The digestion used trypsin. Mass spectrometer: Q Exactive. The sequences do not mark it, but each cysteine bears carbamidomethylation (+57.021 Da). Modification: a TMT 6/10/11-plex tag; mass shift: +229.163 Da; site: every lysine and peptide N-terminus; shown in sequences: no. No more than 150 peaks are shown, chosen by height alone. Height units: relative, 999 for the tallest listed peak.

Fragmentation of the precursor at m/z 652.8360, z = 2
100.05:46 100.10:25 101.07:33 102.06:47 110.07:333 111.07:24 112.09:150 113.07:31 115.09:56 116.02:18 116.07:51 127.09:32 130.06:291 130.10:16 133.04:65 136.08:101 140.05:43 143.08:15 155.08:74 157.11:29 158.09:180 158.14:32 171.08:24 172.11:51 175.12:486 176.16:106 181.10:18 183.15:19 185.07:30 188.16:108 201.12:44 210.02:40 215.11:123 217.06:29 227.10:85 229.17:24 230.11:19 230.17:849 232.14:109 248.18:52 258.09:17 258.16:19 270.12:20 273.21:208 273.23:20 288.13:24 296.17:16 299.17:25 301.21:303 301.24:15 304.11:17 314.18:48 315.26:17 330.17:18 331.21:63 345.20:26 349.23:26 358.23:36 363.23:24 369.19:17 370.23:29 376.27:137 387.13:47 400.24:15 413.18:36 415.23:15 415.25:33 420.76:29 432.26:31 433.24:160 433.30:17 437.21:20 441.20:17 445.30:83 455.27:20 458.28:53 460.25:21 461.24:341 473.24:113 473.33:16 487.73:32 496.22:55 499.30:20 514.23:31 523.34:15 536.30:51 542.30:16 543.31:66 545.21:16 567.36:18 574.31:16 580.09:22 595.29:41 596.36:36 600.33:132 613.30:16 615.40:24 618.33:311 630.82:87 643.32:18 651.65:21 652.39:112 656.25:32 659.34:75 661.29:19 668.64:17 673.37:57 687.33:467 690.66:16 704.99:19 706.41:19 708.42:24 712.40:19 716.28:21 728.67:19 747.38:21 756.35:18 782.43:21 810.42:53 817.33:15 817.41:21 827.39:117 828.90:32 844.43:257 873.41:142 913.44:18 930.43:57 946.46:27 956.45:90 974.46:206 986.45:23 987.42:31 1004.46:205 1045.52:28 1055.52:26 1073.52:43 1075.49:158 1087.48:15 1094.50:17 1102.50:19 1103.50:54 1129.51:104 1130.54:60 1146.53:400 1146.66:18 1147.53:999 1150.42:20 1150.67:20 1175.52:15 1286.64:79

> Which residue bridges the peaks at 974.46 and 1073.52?
Measured gap 99.06 versus residue mass 99.07: a match to valine (V).

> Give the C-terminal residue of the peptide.
R, arginine.

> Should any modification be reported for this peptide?
No modification to report.

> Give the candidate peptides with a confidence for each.
ACPEWTVGR - 99%

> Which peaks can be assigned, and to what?
tag ion at 230.17; y(1) at 175.12; b(4) at 687.33; b(2) at 461.24; y(5) at 618.33; b(1) at 301.21; y(7) at 844.43; a(1) at 273.21; b(6) at 974.46; y(8) at 1004.46; y(1)-17 at 158.09; a(2) at 433.24; immonium R-17 at 112.09; b(5) at 873.41; y(5)-18 at 600.33; y(2)-17 at 215.11; y(7)-17 at 827.39; y(2) at 232.14; b(6)-18 at 956.45; int. PE at 227.10; a(4) at 659.34; immonium C(cam) at 133.04; y(3) at 331.21; b(8) at 1130.54; y(3)-17 at 314.18; immonium E at 102.06; int. CPE at 387.13; int. TV at 201.12; b(7) at 1073.52; int. PEW at 413.18; int. PEWT at 514.23; y(4) at 432.26; y(8)-17 at 987.42; y(1)-18 at 157.11; a(6) at 946.46; b(7)-18 at 1055.52; int. WT at 288.13; y(8)-18 at 986.45; y(6) at 747.38; int. WT-18 at 270.12; int. CP at 258.09; int. PEWTV at 613.30; y(4)-17 at 415.23

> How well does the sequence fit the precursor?
m/z (calc) = 652.8346; error = +2.2 ppm.

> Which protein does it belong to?
A disintegrin and metalloproteinase with thrombospondin motifs 9 (NEMVEDRAFT_v1g95408, A7RW19), residues 1184 to 1192.

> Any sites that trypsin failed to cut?
No, none.